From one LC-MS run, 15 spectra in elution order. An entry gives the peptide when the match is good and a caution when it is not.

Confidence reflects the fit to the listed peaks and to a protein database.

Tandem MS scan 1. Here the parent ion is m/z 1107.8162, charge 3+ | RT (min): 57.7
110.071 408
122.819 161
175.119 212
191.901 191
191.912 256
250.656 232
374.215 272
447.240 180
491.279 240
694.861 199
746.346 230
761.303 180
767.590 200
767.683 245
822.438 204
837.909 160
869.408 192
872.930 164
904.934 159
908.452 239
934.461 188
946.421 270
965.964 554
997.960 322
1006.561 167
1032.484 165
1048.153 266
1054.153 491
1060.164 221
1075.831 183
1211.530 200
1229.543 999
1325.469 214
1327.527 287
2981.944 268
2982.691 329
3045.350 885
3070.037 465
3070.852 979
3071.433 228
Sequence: (+304.21)-M(+15.99)EGAIAISSAHSM(+15.99)DAADPADAESS(+79.97)SEGAAR 35%; else (+304.21)-M(+15.99)EGAIAISSAHSM(+15.99)DAADPADAES(+79.97)SSEGAAR 30%; else (+304.21)-M(+15.99)EGAIAISSAHSM(+15.99)DAADPADAESSS(+79.97)EGAAR 25%
Same sequence; the site is what is uncertain.
Source protein: Plasma membrane ascorbate-dependent reductase CYBRD1 (Cybrd1, Q925G2) | Residues: 246-275
Assignments (first sequence):
immonium H 110.071
y1 175.119
y4 374.215
b11++ 694.861
y8-H3PO4 746.346
b5 822.438
b14++ 869.408
b15++ 904.934
y10-H3PO4 946.421
b17++ 997.960
b7 1006.561
y13-H3PO4 1229.543
y13 1327.527

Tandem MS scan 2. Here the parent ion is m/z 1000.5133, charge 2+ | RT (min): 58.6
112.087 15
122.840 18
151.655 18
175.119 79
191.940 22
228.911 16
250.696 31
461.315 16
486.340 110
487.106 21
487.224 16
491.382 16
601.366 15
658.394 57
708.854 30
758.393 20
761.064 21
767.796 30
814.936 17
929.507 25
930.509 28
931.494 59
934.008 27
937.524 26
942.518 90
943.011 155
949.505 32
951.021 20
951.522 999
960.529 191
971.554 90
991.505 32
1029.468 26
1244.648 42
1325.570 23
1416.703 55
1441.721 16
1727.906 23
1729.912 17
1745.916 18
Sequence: (+304.21)-RQS(+79.97)GTDLQEDVIVR 99%
Modifications: a TMTpro tag on the N-terminus and phosphorylation on S3 | Theoretical neutral mass: 1999.0060 Da | Share of listed intensity explained: 65% | Source protein: Unconventional myosin-IXa (Myo9a, Q8C170) | Residues: 1241-1254 | Order not fixed by the main ion series: Q2-S3, G4-D6, L7-E9, V11-V13
Assignments:
immonium R-NH3 112.087
y1 175.119
b1 461.315
y4 486.340
y5 601.366
b3-H3PO4 658.394
b10-H3PO4++ 708.854
b11-H3PO4++ 758.393
b12-H3PO4++ 814.936
b6-H3PO4 931.494
parent-H3PO4++ 951.522
y8 971.554
parent-H2O++ 991.505
b6 1029.468
y11 1244.648
b10-H3PO4 1416.703
y13-H3PO4 1441.721

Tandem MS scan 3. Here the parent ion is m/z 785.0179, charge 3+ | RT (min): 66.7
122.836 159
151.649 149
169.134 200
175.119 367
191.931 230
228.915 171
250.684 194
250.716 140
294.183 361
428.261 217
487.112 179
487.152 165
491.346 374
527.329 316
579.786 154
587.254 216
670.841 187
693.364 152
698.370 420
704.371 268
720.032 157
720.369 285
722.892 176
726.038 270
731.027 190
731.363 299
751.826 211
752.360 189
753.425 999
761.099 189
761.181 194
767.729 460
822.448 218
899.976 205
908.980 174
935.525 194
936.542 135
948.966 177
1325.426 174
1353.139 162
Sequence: (+304.21)-RGS(+79.97)MNNEM(+15.99)LS(+79.97)PEVGPVR 95%
Modifications: a TMTpro tag on the N-terminus, phosphorylation on S3, oxidation on M8 and phosphorylation on S10 | Theoretical neutral mass: 2352.0329 Da | Share of listed intensity explained: 34% | Source protein: Membrane-associated phosphatidylinositol transfer protein 1 (Pitpnm1, O35954) | Residues: 591-607 | Order not fixed by the main ion series: R1-E7, M8-S10, P11-E12, G14-V16
Assignments:
y1 175.119
b3-H3PO4++ 294.183
y4 428.261
y5 527.329
b7++ 587.254
b10-H3PO4++ 751.826
parent-H3PO4+++ 752.360
y7 753.425
y8-H3PO4 822.448
y9-H3PO4 935.525

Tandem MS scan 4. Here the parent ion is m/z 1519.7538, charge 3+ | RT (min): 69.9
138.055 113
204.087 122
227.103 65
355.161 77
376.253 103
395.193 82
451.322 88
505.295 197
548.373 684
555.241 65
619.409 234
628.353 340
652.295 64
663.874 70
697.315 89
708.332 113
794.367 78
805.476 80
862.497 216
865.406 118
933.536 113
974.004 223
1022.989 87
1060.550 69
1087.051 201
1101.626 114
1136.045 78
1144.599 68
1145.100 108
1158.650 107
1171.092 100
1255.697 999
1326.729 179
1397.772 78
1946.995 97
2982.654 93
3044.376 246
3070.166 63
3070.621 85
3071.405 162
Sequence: (+42.01)-M(+15.99)SAAGSLLLSSFGTEEPGSLSGQAASMADPVS(+79.97)TEK(+304.21)TAPK(+304.21) 10%; else (+42.01)-M(+15.99)SAAGSLLLSSFGTEEPGSLSGQAASMADPVSTEK(+304.21)T(+79.97)APK(+304.21) 5%; else (+42.01)-M(+15.99)SAAGSLLLSSFGTEEPGSLSGQAASMADPVST(+79.97)EK(+304.21)TAPK(+304.21) 5%; else (+42.01)-M(+15.99)SAAGSLLLSSFGTEEPGSLSGQAAS(+79.97)MADPVSTEK(+304.21)TAPK(+304.21) 5%
Same sequence; the site is what is uncertain.
Assignments (first sequence):
b4-CH4SO 355.161
y1 451.322
y2 548.373
y3 619.409

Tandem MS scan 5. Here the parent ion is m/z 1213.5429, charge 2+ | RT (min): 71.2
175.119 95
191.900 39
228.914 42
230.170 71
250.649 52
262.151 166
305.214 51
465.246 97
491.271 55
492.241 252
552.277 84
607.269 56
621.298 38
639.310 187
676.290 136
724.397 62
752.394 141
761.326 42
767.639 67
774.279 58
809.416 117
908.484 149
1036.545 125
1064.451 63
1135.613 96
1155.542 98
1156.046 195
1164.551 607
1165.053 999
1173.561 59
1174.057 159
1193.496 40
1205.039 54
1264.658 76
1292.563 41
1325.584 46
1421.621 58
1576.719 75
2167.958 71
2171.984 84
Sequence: (+304.21)-C(+57.02)SSIGVQVETATDS(+79.97)DTESR 98%
Modifications: a TMTpro tag on the N-terminus, carbamidomethylation on C1 and phosphorylation on S14 | Theoretical neutral mass: 2425.0641 Da | Share of listed intensity explained: 76% | Source protein: Isoform 2 of Disks large-associated protein 2 (Dlgap2, Q8BJ42-2) | Residues: 718-736 | Order not fixed by the main ion series: T10-S14, T16-E17
Assignments:
y1 175.119
y2 262.151
intact tag 305.214
b1 465.246
y4 492.241
b2 552.277
y5 607.269
b3-H2O 621.298
b3 639.310
y6-H3PO4 676.290
a4 724.397
b4 752.394
b5 809.416
b6 908.484
b7 1036.545
y10-H3PO4 1064.451
b8 1135.613
parent-H3PO4++ 1164.551
parent-H3PO4++ isotope 1165.053
y11-H3PO4 1193.496
parent-NH3++ 1205.039
b9 1264.658
y12-H3PO4 1292.563
y15-H3PO4 1576.719

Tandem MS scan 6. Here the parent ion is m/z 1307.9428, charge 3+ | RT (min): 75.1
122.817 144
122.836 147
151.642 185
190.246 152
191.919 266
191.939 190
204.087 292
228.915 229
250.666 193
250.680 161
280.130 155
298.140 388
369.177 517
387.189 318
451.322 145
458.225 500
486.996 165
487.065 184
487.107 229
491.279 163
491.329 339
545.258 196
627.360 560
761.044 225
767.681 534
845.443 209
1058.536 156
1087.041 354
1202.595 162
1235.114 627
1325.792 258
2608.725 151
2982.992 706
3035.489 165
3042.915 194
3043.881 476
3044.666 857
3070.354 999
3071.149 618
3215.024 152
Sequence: (+42.01)-ATTAASSAS(+79.97)EPEVEPQAGPEAEGEEDEAK(+304.21)PAGVQR 50%; else (+42.01)-ATTAASS(+79.97)ASEPEVEPQAGPEAEGEEDEAK(+304.21)PAGVQR 10%
Same sequence; the site is what is uncertain.
Assignments (first sequence):
b3-H2O 298.140
b4-H2O 369.177
b4 387.189
b5 458.225
b6 545.258
y6 627.360
y13++ 845.443
y17++ 1058.536
y18++ 1087.041
y21++ 1235.114

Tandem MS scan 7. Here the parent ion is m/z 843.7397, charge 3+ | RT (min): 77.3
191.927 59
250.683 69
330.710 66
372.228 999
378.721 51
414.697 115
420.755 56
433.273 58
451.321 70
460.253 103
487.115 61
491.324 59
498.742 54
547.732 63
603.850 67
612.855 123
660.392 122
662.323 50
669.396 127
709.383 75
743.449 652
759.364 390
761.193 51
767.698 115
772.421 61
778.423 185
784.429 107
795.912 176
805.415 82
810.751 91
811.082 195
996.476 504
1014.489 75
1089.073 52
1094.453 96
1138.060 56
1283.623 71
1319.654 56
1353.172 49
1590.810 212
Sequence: (+304.21)-RAQT(+79.97)PPISSLPAS(+79.97)PSDEVGR 99%
Modifications: a TMTpro tag on the N-terminus, phosphorylation on T4 and phosphorylation on S13 | Theoretical neutral mass: 2528.1998 Da | Share of listed intensity explained: 71% | Source protein: HECT-type E3 ubiquitin transferase (Herc1, E9PZP8) | Residues: 2696-2715 | Order not fixed by the main ion series: R1-Q3, T4-L10, P11-S13, P14-D16, E17-R20
Assignments:
b3++ 330.710
b4-H3PO4++ 372.228
y8-H3PO4++ 414.697
b5-H3PO4++ 420.755
y4 460.253
y10-H3PO4++ 498.742
y10++ 547.732
b9-H3PO4++ 612.855
b10-H3PO4++ 669.396
b10-H2O++ 709.383
b4-H3PO4 743.449
y7 759.364
y16-H3PO4++ 795.912
parent-H3PO4+++ 811.082
y10-H3PO4 996.476
y10 1094.453
y13-H3PO4 1283.623
y16-H3PO4 1590.810

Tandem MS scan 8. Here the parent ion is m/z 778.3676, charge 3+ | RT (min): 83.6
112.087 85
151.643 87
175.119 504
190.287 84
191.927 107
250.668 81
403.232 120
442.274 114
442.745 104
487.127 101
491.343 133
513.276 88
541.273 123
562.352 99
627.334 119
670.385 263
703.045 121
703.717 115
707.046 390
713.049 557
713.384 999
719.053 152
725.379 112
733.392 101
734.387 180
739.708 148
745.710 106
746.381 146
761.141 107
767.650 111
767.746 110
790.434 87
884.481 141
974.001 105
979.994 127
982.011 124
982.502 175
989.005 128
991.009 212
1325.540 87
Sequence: (+304.21)-HLDVDLDRQS(+79.97)LSS(+79.97)IDR 50%; else (+304.21)-HLDVDLDRQS(+79.97)LS(+79.97)SIDR 30%
Same sequence; the site is what is uncertain.
Source protein: Brefeldin A-inhibited guanine nucleotide-exchange protein 2 (Arfgef2, A2A5R2) | Residues: 1509-1524
Assignments (first sequence):
immonium R-NH3 112.087
y1 175.119
y3 403.232
b1 442.274
b5++ 442.745
LDRQ internal 513.276
b3 670.385
b10-H3PO4++ 733.392
parent-H3PO4+++ 745.710
b5 884.481

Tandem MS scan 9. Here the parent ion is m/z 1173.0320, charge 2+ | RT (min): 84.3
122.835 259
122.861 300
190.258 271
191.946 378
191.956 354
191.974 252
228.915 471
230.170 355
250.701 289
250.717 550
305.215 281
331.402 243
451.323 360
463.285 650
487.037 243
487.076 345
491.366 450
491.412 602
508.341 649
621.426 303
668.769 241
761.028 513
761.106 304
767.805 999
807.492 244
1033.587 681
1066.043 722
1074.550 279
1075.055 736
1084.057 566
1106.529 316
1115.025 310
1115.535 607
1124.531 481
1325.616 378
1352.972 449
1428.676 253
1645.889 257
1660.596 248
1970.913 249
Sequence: (+304.21)-GTPS(+79.97)S(+79.97)SDSEPEGELGK(+304.21) 20%; else (+304.21)-GTPS(+79.97)SS(+79.97)DSEPEGELGK(+304.21) 20%; else (+304.21)-GTPSS(+79.97)S(+79.97)DSEPEGELGK(+304.21) 15%; else (+304.21)-GTPS(+79.97)SSDS(+79.97)EPEGELGK(+304.21) 15%
Same sequence; the site is what is uncertain.
Assignments (first sequence):
intact tag 305.215
y1 451.323
b2 463.285
y2 508.341
y3 621.426
y5 807.492
y7 1033.587

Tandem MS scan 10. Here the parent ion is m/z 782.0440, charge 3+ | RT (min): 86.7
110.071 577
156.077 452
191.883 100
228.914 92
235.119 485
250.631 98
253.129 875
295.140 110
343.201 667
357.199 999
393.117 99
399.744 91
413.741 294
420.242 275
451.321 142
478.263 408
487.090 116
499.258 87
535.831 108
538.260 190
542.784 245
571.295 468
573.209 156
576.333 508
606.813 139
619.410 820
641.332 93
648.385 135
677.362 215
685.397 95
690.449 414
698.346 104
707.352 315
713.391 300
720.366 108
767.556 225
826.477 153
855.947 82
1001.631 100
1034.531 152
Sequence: (+304.21)-DVGHFS(+79.97)GTADQT(+79.97)GK(+304.21)R 35%; else (+304.21)-DVGHFSGT(+79.97)ADQT(+79.97)GK(+304.21)R 15%; else (+304.21)-DVGHFS(+79.97)GT(+79.97)ADQTGK(+304.21)R 10%
Same sequence; the site is what is uncertain.
Assignments (first sequence):
immonium H 110.071
b4++ 357.199
b1 420.242
y5-H2O++ 478.263
y7-H2O++ 571.295
b3 576.333
a4 685.397
b4 713.391

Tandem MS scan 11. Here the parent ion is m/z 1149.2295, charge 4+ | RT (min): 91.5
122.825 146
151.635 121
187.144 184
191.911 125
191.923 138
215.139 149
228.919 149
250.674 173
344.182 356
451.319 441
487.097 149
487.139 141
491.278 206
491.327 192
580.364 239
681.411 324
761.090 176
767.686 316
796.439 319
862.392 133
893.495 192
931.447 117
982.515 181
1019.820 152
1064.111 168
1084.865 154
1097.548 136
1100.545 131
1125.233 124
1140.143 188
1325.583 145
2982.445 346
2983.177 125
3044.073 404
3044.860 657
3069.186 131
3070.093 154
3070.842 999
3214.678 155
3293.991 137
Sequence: (+304.21)-ADTSHDS(+79.97)RDSS(+79.97)DLQSSHC(+57.02)TLDEAC(+57.02)EDLDWDTEK(+304.21) 10%; else (+304.21)-ADTSHDSRDSS(+79.97)DLQSS(+79.97)HC(+57.02)TLDEAC(+57.02)EDLDWDTEK(+304.21) 10%; else (+304.21)-ADTSHDSRDS(+79.97)S(+79.97)DLQSSHC(+57.02)TLDEAC(+57.02)EDLDWDTEK(+304.21) 10%; else (+304.21)-ADTSHDSRDSS(+79.97)DLQS(+79.97)SHC(+57.02)TLDEAC(+57.02)EDLDWDTEK(+304.21) 10%
Same sequence; the site is what is uncertain.
Assignments (first sequence):
y1 451.319
b2 491.278
y2 580.364
y3 681.411
y4 796.439
b6 931.447
y5 982.515
y6 1097.548

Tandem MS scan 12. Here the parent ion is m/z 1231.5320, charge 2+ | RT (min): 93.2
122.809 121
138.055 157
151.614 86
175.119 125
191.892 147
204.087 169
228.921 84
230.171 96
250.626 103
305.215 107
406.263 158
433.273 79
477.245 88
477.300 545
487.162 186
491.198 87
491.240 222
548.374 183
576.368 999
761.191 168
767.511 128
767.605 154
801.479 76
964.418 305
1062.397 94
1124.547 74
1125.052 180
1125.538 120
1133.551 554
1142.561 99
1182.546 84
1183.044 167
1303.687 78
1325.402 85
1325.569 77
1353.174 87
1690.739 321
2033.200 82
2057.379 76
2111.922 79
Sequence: (+304.21)-TAVPQLSEGDGYS(+79.97)S(+79.97)ENTSR 30%; else (+304.21)-TAVPQLSEGDGY(+79.97)S(+79.97)SENTSR 15%; else (+304.21)-TAVPQLSEGDGY(+79.97)SS(+79.97)ENTSR 15%; else (+304.21)-TAVPQLS(+79.97)EGDGYSS(+79.97)ENTSR 5%
Same sequence; the site is what is uncertain.
Assignments (first sequence):
y1 175.119
intact tag 305.215
b1 406.263
y4 477.245
b2 477.300
a3 548.374
b3 576.368
b5 801.479
y9-H3PO4 1062.397
parent-H3PO4++ 1182.546
parent-H3PO4++ isotope 1183.044

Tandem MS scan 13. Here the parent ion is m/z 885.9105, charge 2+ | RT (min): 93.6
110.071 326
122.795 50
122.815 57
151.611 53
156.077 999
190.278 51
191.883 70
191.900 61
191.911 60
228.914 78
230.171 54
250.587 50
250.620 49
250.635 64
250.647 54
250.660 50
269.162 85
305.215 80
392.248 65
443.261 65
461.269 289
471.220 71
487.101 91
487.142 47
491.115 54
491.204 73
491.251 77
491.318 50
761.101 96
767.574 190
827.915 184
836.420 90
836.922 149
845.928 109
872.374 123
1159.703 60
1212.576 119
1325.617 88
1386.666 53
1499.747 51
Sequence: (+304.21)-SS(+79.97)PSELSLDDSLH 98%
Modifications: a TMTpro tag on the N-terminus and phosphorylation on S2 | Theoretical neutral mass: 1769.8045 Da | Share of listed intensity explained: 51% | Source protein: Delayed-rectifier potassium channel regulatory subunit KCNS2 (Kcns2, O35174) | Residues: 465-477 | Order not fixed by the main ion series: P3-E5, L6-D9, D10-S11
Assignments:
immonium H 110.071
y1 156.077
y2 269.162
intact tag 305.215
b1 392.248
b2-H3PO4 461.269
y4 471.220
parent-H3PO4++ 836.922
b5 872.374
y11 1212.576

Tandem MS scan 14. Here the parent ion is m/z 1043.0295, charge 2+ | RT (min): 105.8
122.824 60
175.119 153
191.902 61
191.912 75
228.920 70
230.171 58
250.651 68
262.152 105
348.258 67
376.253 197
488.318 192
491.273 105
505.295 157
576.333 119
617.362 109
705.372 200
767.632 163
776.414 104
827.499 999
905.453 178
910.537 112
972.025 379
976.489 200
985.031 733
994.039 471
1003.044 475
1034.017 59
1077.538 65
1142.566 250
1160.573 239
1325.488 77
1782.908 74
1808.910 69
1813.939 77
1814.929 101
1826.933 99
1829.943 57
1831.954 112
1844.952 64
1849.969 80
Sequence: (+304.21)-AEAEAEATT(+79.97)PIELISR 99%
Modifications: a TMTpro tag on the N-terminus and phosphorylation on T9 | Theoretical neutral mass: 2084.0363 Da | Share of listed intensity explained: 53% | Source protein: Protein turtle homolog B (Igsf9b, E9PZ19) | Residues: 837-852 | Order not fixed by the main ion series: P10-I11
Assignments:
y1 175.119
y2 262.152
a1 348.258
b1 376.253
y4 488.318
b2 505.295
b3 576.333
y5 617.362
b4 705.372
b5 776.414
y7 827.499
b6 905.453
y8-H3PO4 910.537
b7 976.489
parent-H3PO4++ 994.039
parent-H2O++ 1034.017
b8 1077.538
b9-H3PO4 1160.573

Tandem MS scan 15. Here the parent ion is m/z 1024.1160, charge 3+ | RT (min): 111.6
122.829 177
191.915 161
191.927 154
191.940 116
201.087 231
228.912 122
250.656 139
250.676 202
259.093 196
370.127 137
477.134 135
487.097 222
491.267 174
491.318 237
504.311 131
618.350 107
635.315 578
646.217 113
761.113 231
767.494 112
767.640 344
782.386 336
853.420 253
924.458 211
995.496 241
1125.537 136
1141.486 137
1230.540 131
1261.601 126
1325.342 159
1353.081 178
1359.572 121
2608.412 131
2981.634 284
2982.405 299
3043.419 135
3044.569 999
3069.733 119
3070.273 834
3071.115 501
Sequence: (+304.21)-AQNS(+79.97)TDSAAEEEEEAEAAAFPEAYR 60%; else (+304.21)-AQNST(+79.97)DSAAEEEEEAEAAAFPEAYR 25%
Same sequence; the site is what is uncertain.
Source protein: Brain-enriched guanylate kinase-associated protein (Begain, Q68EF6) | Residues: 259-283
Assignments (first sequence):
b2 504.311
b3 618.350
y5 635.315
y6 782.386
y7 853.420
y8 924.458
y9 995.496
b8-H2O 1141.486
b9 1230.540
b10-H3PO4 1261.601
b10 1359.572

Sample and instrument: The sample was taken from Mus musculus. Experimental condition: material: whole brain; time: postnatal day 21; extract: phosphopeptide immunoaffinity enrichment. Cleavage enzyme: trypsin. Acquired on Orbitrap Fusion with HCD.